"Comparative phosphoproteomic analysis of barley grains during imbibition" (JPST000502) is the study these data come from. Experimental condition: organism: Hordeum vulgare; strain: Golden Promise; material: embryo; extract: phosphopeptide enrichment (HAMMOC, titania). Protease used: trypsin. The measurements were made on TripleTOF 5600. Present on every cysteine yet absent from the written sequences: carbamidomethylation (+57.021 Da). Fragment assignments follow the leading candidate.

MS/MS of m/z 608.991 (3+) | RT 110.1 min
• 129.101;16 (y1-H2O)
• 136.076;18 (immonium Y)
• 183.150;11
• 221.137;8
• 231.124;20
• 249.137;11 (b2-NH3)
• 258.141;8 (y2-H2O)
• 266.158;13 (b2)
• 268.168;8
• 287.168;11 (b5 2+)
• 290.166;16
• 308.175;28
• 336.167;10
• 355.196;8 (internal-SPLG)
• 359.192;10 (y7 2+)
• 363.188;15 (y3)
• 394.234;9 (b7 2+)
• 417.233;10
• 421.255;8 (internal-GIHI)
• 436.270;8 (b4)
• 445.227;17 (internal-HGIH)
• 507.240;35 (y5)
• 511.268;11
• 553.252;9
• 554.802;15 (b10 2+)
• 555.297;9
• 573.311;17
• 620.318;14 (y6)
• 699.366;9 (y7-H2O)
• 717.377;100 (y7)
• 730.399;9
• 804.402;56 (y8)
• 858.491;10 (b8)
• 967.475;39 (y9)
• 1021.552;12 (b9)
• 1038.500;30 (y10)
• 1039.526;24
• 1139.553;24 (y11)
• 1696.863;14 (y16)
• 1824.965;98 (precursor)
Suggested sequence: KHGIHITAYSPLGSSEK (99%)
PTMs: none | Elemental formula: C81H129N23O25 | Explained intensity: 76% | Backbone bonds with an ion: 12 of 16 | Observed mass: 1823.951 Da | Order not shown by the fragments: G3-I4, G13-S14, S15-K17